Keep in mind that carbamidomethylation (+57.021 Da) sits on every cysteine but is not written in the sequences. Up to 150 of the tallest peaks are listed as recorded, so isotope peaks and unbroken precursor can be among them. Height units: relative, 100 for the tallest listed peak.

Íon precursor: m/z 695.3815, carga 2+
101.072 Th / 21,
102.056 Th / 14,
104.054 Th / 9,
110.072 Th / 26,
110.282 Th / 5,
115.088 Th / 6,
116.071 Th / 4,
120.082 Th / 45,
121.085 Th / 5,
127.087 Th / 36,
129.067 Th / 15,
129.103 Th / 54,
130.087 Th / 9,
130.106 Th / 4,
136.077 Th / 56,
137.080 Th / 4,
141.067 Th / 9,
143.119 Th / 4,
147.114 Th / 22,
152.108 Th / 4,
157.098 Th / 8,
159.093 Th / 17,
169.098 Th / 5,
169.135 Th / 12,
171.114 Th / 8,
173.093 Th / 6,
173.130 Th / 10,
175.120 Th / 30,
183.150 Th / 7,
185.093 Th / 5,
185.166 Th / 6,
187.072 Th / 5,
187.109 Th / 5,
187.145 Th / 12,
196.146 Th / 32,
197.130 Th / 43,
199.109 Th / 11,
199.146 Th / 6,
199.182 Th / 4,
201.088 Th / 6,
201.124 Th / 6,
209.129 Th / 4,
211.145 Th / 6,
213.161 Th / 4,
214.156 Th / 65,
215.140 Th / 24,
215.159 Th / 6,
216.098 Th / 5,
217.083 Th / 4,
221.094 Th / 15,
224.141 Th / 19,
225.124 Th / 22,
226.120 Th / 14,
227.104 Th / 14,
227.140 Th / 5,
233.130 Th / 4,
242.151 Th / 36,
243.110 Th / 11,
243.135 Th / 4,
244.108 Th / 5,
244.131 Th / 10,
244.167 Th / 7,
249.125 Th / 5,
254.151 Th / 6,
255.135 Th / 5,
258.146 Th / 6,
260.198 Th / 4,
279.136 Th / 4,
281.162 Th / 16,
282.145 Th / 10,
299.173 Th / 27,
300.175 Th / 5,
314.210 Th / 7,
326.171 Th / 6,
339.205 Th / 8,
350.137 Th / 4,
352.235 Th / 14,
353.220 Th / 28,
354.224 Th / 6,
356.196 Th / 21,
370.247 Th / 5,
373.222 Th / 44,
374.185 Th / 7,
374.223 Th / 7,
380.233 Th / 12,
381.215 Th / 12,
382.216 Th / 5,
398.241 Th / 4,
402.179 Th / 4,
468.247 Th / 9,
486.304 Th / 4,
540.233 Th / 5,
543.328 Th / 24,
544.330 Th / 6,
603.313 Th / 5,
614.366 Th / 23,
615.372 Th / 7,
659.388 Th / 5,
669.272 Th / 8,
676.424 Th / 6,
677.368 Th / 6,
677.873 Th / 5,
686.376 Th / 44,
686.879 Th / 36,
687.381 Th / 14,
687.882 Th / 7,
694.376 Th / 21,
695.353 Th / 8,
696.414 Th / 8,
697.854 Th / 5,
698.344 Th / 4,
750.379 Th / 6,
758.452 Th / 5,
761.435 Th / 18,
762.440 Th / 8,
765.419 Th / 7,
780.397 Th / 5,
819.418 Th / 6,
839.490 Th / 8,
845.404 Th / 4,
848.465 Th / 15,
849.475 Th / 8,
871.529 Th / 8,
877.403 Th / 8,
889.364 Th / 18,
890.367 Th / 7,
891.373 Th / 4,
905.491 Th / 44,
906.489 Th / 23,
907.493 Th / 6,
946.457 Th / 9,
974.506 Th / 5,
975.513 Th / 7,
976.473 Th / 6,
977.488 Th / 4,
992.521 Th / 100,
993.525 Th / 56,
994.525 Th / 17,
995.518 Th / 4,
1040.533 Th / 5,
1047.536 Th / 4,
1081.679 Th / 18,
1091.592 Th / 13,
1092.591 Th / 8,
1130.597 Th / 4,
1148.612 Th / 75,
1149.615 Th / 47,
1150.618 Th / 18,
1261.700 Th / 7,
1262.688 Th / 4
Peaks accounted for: y1 +R 175.12, y3 +PT 373.22, y4 +L 486.30, y5 +G 543.33, y6 +A 614.37, y7 +F 761.44, y8 +S 848.47, y9 +G 905.49, y10 +S 992.52, y11 +V 1091.59, y12 +G 1148.61, y13 +L 1261.70, b2 +QL 242.15, b3 +G 299.17, b4 +V 398.24, y3-NH3 356.20, y10-H2O 974.51, y12-H2O 1130.60, b2-H2O 224.14, b2-NH3 225.12, b3-H2O 281.16, b3-NH3 282.15, b4-H2O 380.23, b5-NH3 468.25, a1 101.07, a2 214.16, a4 370.25, precursor-H2O^2 686.38, internal AG 129.07, internal GV-CO 129.10, internal LG-CO 143.12, internal GV 157.10, internal VS-H2O 169.10, internal LG 171.11, internal LP-CO 183.15, internal VS 187.11, internal PT 199.11, internal LP 211.15, internal GVS-H2O 226.12, internal GVS 244.13, internal AGLP 339.21, immonium F 120.08, immonium F iso1 121.09, internal GV-CO iso1 130.11, a2 iso1 215.16, b3 iso1 300.18, y3 iso1 374.22, y5 iso1 544.33, y6 iso1 615.37, precursor-H2O^2 iso1 686.88, precursor-H2O^2 iso2 687.38, precursor-H2O^2 iso3 687.88, y7 iso1 762.44, y8 iso1 849.48, y9 iso1 906.49, y9 iso2 907.49, y10-H2O iso1 975.51, y10 iso1 993.53, y10 iso2 994.53, y11 iso1 1092.59, y12 iso1 1149.62, y12 iso2 1150.62
Call: QLGVSGSFAGLPTR 99%
Share of listed intensity explained: 59%; Bonds covered: 12 of 13; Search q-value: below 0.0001; Protein match: Mitochondrial thiamine pyrophosphate carrier 1 (MIR1, Q5AP79); Position in protein: 264-277; Neutral mass: 1388.748 Da

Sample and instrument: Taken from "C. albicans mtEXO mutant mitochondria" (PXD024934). Derived from Candida albicans. Recorded for this sample: material: isolated mitochondria; extract: FASP trypsin digest. Protein digestion was performed with trypsin. Precursors were fragmented using HCD; instrument: LTQ Orbitrap Elite.